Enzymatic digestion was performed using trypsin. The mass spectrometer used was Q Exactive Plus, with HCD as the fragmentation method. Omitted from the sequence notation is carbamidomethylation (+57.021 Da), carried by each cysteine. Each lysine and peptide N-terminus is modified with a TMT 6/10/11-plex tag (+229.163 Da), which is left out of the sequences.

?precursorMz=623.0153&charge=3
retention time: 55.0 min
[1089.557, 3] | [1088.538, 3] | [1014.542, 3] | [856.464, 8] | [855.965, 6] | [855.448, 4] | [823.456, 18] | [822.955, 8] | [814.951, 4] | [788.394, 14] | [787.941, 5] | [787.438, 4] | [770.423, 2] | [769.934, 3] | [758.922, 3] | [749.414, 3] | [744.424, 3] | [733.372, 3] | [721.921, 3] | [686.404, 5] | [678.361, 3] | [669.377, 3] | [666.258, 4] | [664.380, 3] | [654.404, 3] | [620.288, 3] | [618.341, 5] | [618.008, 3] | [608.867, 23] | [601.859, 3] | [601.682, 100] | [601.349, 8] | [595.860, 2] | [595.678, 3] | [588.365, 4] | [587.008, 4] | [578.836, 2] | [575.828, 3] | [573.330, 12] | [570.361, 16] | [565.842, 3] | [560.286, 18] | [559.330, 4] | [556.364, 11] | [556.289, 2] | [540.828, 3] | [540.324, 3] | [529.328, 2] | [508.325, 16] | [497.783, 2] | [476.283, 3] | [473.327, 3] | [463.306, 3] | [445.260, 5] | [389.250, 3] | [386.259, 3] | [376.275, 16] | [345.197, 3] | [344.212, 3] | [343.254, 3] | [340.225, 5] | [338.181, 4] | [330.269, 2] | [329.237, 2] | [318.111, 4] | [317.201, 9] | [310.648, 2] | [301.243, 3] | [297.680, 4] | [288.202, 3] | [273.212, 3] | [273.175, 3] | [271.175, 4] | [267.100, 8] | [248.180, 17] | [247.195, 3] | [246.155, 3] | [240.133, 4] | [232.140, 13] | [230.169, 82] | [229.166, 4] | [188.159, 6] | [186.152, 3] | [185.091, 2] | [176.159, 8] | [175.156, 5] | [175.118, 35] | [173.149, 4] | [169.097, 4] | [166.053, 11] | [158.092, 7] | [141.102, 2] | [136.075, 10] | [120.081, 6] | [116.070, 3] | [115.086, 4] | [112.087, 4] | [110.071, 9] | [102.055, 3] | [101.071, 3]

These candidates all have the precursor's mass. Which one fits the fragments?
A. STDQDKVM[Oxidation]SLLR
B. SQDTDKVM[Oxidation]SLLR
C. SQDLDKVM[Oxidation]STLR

Which one? C, SQDLDKVM[Oxidation]STLR. The b and y ion matches total 3 for A, 5 for B and 10 for C.

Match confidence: firm
Marked peaks: 101.071 is Q immonium, 112.087 is R-NH3 immonium, 158.092 is y1-NH3, 175.118 is y1, 230.169 is tag ion, 271.175 is y2-NH3, 288.202 is y2, 317.201 is b1, 389.250 is y3, 445.260 is b2, 476.283 is y4, 508.325 is y7-CH4SO^2+, 540.324 is y7^2+, 540.828 is y7^2+ 13C, 560.286 is b3, 573.330 is b6^2+, 601.682 is precursor-CH4SO^3+, 788.394 is b5